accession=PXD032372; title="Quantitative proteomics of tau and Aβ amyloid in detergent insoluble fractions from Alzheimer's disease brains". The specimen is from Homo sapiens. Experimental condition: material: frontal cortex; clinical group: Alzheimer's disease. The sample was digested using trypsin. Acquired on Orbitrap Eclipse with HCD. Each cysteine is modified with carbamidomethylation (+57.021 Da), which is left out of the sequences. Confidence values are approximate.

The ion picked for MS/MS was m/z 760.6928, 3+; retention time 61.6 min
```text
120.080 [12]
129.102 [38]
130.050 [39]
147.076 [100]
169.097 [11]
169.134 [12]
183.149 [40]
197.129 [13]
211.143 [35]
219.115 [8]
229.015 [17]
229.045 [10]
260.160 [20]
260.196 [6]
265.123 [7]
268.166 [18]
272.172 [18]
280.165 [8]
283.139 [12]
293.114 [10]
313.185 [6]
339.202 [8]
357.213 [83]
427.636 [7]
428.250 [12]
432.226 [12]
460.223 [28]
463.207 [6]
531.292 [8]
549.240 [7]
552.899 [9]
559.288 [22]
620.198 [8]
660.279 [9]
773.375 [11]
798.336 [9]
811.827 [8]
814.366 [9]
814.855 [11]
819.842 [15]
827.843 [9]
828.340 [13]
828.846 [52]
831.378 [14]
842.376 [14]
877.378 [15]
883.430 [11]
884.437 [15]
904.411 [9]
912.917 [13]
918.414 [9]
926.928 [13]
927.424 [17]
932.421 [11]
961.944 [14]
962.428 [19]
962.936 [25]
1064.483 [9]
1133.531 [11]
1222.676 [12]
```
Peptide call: DGKW(diox)QNVHFHCSGAPVAPLQ
Confidence: doubtful, 35%
Fragment assignments:
ion	m/z
y1	147.076
y2	260.160
y3	357.213
y4	428.250
b14 2+	828.846
b15 2+	877.378
b17 2+	962.428
y1-NH3	130.050
y3-H2O	339.202
b3-H2O	283.139
b7-H2O	842.376
b14-H2O 2+	819.842
int(AP)	169.097
int(PV-CO)	169.134
int(PL-CO)	183.149
int(PV)	197.129
int(PL)	211.143
int(APV)	268.166
imm F	120.080
b17 2+ isotope	962.936